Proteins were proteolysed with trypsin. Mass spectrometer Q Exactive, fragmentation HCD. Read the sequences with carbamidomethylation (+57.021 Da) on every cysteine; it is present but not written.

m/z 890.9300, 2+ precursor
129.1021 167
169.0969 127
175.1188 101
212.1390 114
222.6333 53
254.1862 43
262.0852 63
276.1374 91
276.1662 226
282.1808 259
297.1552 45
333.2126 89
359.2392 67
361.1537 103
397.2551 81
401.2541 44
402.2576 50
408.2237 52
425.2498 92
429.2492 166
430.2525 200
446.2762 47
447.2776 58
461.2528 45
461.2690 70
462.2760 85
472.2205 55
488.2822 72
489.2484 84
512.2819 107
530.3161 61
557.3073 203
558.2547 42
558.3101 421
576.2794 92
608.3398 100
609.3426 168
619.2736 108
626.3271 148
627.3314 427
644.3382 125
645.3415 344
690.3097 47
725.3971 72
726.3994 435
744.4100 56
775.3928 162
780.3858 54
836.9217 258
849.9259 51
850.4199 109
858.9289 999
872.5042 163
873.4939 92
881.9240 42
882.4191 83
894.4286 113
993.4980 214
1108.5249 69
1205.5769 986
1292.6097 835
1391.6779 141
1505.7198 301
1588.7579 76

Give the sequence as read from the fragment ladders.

The precursor at m/z 890.9300, charge 2+, has a neutral mass of 1779.845 Da.

y series read C-terminus first; origin at water plus a proton (19.018):
y1 175.1188: +156.1010 = R
y3 359.2392: +184.1204 = a gap, perhaps A + L/I
y4 488.2822: +129.0430 = E
y6 780.3858: +292.1036 = a gap, perhaps E + Y
y7 894.4286: +114.0428 = N
y8 993.4980: +99.0694 = V
y9 1108.5249: +115.0269 = D
y10 1205.5769: +97.0520 = P
y11 1292.6097: +87.0328 = S
y12 1391.6779: +99.0682 = V
y13 1505.7198: +114.0419 = N
Last y ion to MH+: 275.13 = a gap, perhaps F + Q, or K + M(+15.99)

Here is the b series, read from the N-terminus and starting from a proton (1.007):
b2 276.1374: +275.1301 = a gap, perhaps F + Q, or K + M(+15.99)
b4 489.2484: +213.1110 = a gap, perhaps G + R, or N + V
b5 576.2794: +87.0310 = S

These steps get as far as <gap 275.1301>NVSPDVN<gap 292.1036>E<gap 184.1204>R, leaving the gaps open.

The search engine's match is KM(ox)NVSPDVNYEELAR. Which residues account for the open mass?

- KM(ox): calculated 275.130, observed 275.1301
- YE: calculated 292.106, observed 292.1036
- LA: calculated 184.121, observed 184.1204
Calculated mass 1779.846 Da; observed 1779.845 Da.

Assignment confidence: near certain, 99%
Fragment matches: 175.1188 -> y1; 359.2392 -> y3; 488.2822 -> y4; 780.3858 -> y6; 894.4286 -> y7; 993.4980 -> y8; 1108.5249 -> y9; 1205.5769 -> y10; 1292.6097 -> y11; 1391.6779 -> y12; 1505.7198 -> y13; 276.1374 -> b2; 489.2484 -> b4; 576.2794 -> b5; 1588.7579 -> y14-CH4SO; 212.1390 -> b2-CH4SO; 425.2498 -> b4-CH4SO; 472.2205 -> b4-NH3; 512.2819 -> b5-CH4SO; 461.2528 -> a4; 858.9289 -> parent-CH4SO++; 881.9240 -> parent-H2O++; 882.4191 -> parent-NH3++; 361.1537 -> M(ox)NV internal